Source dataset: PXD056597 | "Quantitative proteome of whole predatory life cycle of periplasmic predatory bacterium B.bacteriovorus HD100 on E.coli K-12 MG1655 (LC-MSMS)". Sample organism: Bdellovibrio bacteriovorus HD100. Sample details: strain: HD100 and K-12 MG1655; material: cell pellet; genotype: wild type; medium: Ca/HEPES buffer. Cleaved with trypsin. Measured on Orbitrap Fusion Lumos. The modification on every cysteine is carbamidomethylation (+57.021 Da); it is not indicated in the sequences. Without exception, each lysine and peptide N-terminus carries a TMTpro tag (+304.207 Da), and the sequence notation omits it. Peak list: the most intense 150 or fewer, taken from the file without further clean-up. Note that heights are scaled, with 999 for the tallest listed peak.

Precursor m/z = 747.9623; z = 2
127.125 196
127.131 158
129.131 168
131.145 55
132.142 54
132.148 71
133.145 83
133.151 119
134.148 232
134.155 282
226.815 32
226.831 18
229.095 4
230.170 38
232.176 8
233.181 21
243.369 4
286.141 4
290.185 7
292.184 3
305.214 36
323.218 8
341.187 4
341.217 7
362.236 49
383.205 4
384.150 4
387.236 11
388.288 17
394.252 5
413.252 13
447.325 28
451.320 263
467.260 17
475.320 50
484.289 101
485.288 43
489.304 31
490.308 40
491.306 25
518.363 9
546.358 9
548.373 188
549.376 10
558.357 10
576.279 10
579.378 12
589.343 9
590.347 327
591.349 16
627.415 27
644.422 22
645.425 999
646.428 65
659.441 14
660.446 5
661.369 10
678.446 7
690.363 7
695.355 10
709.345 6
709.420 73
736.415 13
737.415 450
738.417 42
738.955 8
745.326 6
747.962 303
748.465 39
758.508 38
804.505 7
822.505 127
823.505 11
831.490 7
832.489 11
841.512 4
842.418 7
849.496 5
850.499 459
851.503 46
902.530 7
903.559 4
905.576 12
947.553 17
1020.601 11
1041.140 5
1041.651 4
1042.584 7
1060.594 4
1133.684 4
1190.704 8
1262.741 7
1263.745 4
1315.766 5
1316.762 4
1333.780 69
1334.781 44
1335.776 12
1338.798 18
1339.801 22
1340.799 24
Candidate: GLDFIPPK
Assignment confidence: 99%
Chemical formula: C59[13C]14H117N11[15N]4O17
Calculated monoisotopic mass: 1493.9103 Da
Precursor error: -0.2 ppm
Cleavages seen: 7 of 7
From protein: Citrate synthase (cit, Q6MK98)
Observed mass: 1493.910 Da
Residues whose order the peaks leave open: none
Matched peaks: 127.125 tag reporter; 127.131 tag reporter; 129.131 tag reporter; 131.145 tag reporter; 132.142 tag reporter; 132.148 tag reporter; 133.145 tag reporter; 133.151 tag reporter; 134.148 tag reporter; 134.155 tag reporter; 305.214 intact tag; 362.236 b1; 447.325 a2; 451.320 y1; 475.320 b2; 548.373 y2; 549.376 y2 M+1; 590.347 b3; 591.349 b3 M+1; 627.415 y3-H2O; 645.425 y3; 646.428 y3 M+1; 709.420 a4; 737.415 b4; 738.417 b4 M+1; 738.955 parent-H2O++; 747.962 parent++; 748.465 parent++ M+1; 758.508 y4; 822.505 a5; 823.505 a5 M+1; 832.489 b5-H2O; 850.499 b5; 851.503 b5 M+1; 905.576 y5; 947.553 b6; 1020.601 y6; 1133.684 y7